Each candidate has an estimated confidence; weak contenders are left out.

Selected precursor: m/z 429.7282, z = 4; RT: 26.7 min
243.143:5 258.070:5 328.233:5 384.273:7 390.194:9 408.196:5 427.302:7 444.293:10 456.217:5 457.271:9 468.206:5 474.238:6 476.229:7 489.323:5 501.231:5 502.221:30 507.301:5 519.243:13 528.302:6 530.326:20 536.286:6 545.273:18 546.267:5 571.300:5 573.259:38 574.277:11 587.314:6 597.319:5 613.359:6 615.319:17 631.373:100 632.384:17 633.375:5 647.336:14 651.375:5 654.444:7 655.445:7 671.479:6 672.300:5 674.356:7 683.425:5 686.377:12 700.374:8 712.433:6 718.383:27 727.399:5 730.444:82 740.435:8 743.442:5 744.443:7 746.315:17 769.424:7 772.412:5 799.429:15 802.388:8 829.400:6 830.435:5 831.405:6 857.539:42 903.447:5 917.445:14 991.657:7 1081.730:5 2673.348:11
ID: ASREEILAQAKENEK
How sure: 90%
PTMs: none; Molecular formula: C71H122N22O27; Monoisotopic mass: 1714.8850 Da; Precursor error: -0.7 ppm; Explained intensity: 21%; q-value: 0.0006; Protein match: Myosin-9 (MYH9, P35579); Neutral mass: 1714.884 Da; Residues whose order the peaks leave open: A1-E5, A8-Q9, N13-K15
Annotated peaks: y3 at 390.194; y4 at 519.243; y5 at 647.336; y6 at 718.383; b5 at 573.259; b7 at 799.429; y4-H2O at 501.231; y4-NH3 at 502.221; y6-H2O at 700.374; y7-NH3 at 829.400

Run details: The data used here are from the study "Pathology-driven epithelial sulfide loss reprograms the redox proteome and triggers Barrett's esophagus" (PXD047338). The material is from Homo sapiens. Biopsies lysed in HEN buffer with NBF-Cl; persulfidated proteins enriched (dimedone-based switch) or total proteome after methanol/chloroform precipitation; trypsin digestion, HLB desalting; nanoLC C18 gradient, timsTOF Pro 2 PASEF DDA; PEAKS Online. Recorded for this sample: material: esophageal biopsy. Protein digestion was performed with trypsin. Analysis was carried out on timsTOF Pro 2.